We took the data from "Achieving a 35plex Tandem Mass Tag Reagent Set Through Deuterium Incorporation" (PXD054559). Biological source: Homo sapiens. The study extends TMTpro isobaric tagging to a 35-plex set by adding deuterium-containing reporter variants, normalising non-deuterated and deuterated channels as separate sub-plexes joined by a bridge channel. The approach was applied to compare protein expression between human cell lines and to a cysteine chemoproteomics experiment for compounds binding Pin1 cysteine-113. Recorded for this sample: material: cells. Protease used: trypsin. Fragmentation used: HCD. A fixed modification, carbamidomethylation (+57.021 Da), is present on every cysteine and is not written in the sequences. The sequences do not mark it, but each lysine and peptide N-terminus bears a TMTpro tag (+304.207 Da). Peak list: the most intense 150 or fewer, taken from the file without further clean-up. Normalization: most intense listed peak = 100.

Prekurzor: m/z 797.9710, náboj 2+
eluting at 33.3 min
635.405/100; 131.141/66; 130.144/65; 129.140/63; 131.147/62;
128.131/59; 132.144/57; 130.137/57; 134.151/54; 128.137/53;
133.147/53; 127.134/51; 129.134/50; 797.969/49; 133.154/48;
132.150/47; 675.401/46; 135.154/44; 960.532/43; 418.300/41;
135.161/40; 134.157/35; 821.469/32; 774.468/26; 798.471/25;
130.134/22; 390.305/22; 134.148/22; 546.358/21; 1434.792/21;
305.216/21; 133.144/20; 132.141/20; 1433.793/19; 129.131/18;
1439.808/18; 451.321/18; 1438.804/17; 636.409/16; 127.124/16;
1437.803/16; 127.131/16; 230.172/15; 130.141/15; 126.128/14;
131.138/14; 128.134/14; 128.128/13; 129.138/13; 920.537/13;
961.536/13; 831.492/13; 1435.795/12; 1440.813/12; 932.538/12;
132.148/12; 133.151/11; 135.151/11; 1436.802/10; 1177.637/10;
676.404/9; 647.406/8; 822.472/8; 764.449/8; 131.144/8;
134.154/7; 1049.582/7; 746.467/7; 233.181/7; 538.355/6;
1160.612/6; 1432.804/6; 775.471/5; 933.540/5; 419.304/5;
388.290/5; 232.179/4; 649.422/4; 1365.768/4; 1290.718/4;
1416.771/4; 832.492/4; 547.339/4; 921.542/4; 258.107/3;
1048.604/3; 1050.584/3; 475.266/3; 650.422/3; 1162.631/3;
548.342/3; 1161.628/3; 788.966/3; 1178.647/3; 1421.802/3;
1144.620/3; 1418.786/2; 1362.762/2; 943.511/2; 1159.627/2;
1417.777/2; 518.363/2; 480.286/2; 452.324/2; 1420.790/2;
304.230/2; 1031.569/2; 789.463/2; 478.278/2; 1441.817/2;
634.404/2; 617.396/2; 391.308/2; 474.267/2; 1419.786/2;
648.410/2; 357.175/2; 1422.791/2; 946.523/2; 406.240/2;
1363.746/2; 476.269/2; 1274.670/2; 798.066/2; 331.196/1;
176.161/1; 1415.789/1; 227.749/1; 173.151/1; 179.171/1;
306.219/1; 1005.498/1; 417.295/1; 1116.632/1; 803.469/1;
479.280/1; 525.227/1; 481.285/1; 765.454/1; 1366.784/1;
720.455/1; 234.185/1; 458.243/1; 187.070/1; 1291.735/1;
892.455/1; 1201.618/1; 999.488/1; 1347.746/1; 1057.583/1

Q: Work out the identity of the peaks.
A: [(451.321, "y1"), (538.355, "y2"), (635.405, "y3"), (764.449, "y4"), (821.469, "y5"), (920.537, "y6"), (1049.582, "y7"), (1177.637, "y8"), (418.300, "b1"), (546.358, "b2"), (675.401, "b3"), (774.468, "b4"), (831.492, "b5"), (960.532, "b6"), (1057.583, "b7"), (1144.620, "b8"), (617.396, "y3-H2O"), (1031.569, "y7-H2O"), (1159.627, "y8-H2O"), (1160.612, "y8-NH3"), (943.511, "b6-NH3"), (390.305, "a1"), (518.363, "a2"), (647.406, "a3"), (932.538, "a6"), (788.966, "prec-H2O++"), (797.969, "prec++"), (187.070, "int GE"), (258.107, "int QE"), (357.175, "int QEV"), (305.216, "tag ion"), (126.128, "reporter ion"), (127.124, "reporter ion"), (127.131, "reporter ion"), (127.134, "reporter ion"), (128.128, "reporter ion"), (128.131, "reporter ion"), (128.134, "reporter ion"), (128.137, "reporter ion"), (129.131, "reporter ion"), (129.134, "reporter ion"), (129.138, "reporter ion"), (129.140, "reporter ion"), (130.134, "reporter ion"), (130.137, "reporter ion"), (130.141, "reporter ion"), (130.144, "reporter ion"), (131.138, "reporter ion"), (131.141, "reporter ion"), (131.144, "reporter ion"), (131.147, "reporter ion"), (132.141, "reporter ion"), (132.144, "reporter ion"), (132.148, "reporter ion"), (132.150, "reporter ion"), (133.144, "reporter ion"), (133.147, "reporter ion"), (133.151, "reporter ion"), (133.154, "reporter ion"), (134.148, "reporter ion"), (134.151, "reporter ion"), (134.154, "reporter ion"), (134.157, "reporter ion"), (135.151, "reporter ion"), (135.154, "reporter ion"), (135.161, "reporter ion"), (306.219, "tag ion isotope"), (391.308, "a1 isotope"), (419.304, "b1 isotope"), (452.324, "y1 isotope"), (636.409, "y3 isotope"), (648.410, "a3 isotope"), (676.404, "b3 isotope"), (765.454, "y4 isotope"), (775.471, "b4 isotope"), (789.463, "prec-H2O++ isotope"), (798.471, "prec++ isotope"), (822.472, "y5 isotope"), (832.492, "b5 isotope"), (921.542, "y6 isotope"), (933.540, "a6 isotope"), (961.536, "b6 isotope"), (1050.584, "y7 isotope"), (1178.647, "y8 isotope")]

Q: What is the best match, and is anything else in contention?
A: IQEVGEPSK
Certainty: confident